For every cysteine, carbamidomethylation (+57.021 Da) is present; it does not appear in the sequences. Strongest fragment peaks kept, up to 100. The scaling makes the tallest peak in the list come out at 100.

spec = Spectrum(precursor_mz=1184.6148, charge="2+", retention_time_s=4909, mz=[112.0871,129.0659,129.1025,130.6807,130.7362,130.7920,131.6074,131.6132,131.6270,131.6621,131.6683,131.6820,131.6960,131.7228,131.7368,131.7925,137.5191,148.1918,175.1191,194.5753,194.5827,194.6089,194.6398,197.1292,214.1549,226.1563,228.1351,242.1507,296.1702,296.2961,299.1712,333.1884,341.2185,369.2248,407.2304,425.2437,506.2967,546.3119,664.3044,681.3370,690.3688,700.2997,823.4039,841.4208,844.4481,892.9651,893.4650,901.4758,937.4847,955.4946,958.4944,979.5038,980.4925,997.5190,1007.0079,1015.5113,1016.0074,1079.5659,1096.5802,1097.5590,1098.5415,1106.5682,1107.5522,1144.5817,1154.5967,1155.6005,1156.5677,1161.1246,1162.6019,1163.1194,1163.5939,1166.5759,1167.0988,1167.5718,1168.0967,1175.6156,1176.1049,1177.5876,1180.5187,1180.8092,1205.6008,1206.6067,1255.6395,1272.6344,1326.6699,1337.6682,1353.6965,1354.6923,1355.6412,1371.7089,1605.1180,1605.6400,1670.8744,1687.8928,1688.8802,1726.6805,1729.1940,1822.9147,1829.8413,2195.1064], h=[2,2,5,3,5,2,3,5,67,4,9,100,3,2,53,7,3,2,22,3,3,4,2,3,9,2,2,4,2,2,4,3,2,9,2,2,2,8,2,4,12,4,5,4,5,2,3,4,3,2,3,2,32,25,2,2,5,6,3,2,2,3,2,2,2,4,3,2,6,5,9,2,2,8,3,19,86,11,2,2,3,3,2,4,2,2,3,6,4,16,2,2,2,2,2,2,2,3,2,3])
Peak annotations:
175.1191  y1 +R
546.3119  y4 +SQR
997.5190  y8
1096.5802  y9 +V
1687.8928  y14
844.4481  y14^2
901.4758  y15^2 +N
958.4944  y16^2 +N
1015.5113  y17^2 +N
1079.5659  y18^2 +K
681.3370  b6
1272.6344  b11
1371.7089  b12 +V
1822.9147  b16
1097.5590  b19^2 +SQR
979.5038  y8-H2O
980.4925  y8-NH3
1670.8744  y14-NH3
892.9651  y15-NH3^2
1007.0079  y17-NH3^2
664.3044  b6-NH3
1353.6965  b12-H2O
1354.6923  b12-NH3
1175.6156  precursor-H2O^2
1176.1049  precursor-NH3^2
112.0871  immonium R-NH3
893.4650  y15-NH3^2 isotope
1016.0074  y17^2 isotope
Putative peptide: [Gln->pyro-Glu]-QVKNNNPFSFLVPPQESQRR, very high, 99%
Molecular formula: C105H162N32O31
Calculated mass: 2367.2084 Da
Error: +2.8 ppm
Precursor neutral mass: 2367.215 Da
Order taken from the database: Q1-V2, P7-L11, P13-E16, S17-R19

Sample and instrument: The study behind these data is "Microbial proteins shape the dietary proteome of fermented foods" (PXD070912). Sample details: material: tempeh; extract: SDS lysate, S-Trap tryptic peptides. Proteins were digested with trypsin. Spectra were acquired by HCD fragmentation; the instrument was Orbitrap Exploris 480.